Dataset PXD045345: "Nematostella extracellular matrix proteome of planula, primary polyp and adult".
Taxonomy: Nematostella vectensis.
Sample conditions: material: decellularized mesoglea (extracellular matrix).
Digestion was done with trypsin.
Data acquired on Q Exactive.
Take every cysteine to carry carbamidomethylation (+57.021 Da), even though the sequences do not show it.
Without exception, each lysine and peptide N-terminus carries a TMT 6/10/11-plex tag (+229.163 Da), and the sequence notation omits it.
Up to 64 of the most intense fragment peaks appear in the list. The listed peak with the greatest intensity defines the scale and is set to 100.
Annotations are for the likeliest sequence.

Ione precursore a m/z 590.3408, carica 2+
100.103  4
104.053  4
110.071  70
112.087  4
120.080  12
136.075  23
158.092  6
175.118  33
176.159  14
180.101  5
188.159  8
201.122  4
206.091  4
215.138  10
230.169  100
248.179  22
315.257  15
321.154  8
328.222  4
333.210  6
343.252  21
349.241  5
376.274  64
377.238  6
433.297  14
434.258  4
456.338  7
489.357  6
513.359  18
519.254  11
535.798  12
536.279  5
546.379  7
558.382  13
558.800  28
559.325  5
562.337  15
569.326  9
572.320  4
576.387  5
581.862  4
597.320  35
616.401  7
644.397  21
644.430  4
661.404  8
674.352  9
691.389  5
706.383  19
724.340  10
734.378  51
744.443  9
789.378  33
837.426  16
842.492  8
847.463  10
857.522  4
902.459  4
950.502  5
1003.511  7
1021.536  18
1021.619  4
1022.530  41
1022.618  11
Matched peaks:
175.118  y1+
536.279  y4+
724.340  y6+
837.426  y7+
343.252  b1+
456.338  b2+
513.359  b3+
644.397  b4+
842.492  b6+
158.092  y1-NH3+
321.154  y2-NH3+
519.254  y4-NH3+
315.257  a1+
616.401  a4+
104.053  imm. M
112.087  imm. R-NH3
136.075  imm. Y
230.169  whole tag
Possible identities:
  LLGMPTYR, 99%
PTMs: only the fixed ones | Chemical formula: C51[13C]4H91N12[15N]O13S | Calculated monoisotopic mass: 1178.6685 Da | Precursor error: -1.2 ppm | Share of listed intensity explained: 33% | Protein: Tubulin-specific chaperone D (NEMVEDRAFT_v1g123924, A7SMP4)